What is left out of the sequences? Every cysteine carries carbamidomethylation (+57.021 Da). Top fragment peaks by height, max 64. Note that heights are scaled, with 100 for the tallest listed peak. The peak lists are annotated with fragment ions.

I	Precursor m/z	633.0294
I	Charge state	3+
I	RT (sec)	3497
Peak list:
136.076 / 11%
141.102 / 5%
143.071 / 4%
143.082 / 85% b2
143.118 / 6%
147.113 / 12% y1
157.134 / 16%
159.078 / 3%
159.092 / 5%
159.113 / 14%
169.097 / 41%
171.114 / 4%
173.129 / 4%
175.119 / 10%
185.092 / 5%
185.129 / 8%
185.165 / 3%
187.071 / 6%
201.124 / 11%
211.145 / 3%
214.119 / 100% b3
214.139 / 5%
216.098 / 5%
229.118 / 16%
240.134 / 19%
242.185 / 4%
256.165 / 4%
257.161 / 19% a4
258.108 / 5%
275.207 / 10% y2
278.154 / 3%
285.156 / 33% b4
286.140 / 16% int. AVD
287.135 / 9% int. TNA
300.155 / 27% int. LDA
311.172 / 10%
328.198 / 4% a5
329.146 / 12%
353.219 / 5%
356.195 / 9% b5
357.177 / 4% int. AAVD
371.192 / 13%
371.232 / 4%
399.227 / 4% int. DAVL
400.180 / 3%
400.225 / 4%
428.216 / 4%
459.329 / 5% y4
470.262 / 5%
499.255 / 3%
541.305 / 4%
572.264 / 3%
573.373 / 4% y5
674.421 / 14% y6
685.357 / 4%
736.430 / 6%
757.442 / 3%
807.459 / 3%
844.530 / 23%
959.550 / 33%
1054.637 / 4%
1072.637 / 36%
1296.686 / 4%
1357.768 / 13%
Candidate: AAAAAAVDAVLDAITNALKK
Estimated probability: 85%
Could also be: something unlisted (15%)
Chemical formula: C83H145N23O27; Theoretical neutral mass: 1896.0680 Da; Matched intensity: 46%; Cleavages seen: 9 of 19; Precursor neutral mass: 1896.066 Da; Stretches of unproven order: A6-I14, A17-L18

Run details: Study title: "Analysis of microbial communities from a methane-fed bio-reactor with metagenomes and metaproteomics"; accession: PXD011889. The sample: organism: bioreactor microbial community (Methylocystis, Pseudoxanthomonas, Meiothermus); treatment: methane with selenate as electron acceptor. The proteins underwent trypsin digestion. The peptide ions were fragmented by HCD; the mass spectrometer was Q Exactive Plus.